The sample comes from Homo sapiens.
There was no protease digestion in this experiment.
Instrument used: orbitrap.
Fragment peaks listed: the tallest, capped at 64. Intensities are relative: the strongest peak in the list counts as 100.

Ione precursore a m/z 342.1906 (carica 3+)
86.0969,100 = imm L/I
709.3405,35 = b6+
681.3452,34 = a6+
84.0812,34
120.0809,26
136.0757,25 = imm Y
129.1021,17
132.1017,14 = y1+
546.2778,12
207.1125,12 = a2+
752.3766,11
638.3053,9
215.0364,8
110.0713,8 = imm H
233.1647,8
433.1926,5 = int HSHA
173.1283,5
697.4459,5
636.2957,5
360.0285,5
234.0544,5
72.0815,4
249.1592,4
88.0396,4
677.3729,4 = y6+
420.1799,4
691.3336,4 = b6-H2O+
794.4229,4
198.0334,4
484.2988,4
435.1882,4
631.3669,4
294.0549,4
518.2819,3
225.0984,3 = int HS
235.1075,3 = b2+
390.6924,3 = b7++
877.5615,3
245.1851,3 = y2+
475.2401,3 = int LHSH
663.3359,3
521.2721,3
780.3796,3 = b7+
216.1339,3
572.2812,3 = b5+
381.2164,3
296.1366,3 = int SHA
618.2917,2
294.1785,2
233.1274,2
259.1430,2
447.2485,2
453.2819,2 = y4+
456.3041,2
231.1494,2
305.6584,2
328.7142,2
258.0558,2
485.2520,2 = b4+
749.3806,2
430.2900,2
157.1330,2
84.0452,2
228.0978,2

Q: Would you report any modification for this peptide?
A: None to report.

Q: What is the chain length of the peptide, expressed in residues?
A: Peptide length = 9 residues.

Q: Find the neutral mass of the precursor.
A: A neutral mass of 1023.550 Da follows from (m/z − 1.00728) × 3.

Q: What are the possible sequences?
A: AYLHSHALI
Estimated confidence: confident, 99%

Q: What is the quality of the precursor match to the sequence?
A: Computed m/z 342.1907, giving -0.2 ppm error.

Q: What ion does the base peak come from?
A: m/z 86.0969 is identified as imm L/I, representing the immonium ion of leucine or isoleucine.

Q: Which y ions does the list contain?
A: y1, y2, y4 and y6.

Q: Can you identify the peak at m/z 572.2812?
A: m/z 572.2812 is identified as b5+, representing the first 5 residues (AYLHS), charge 1+.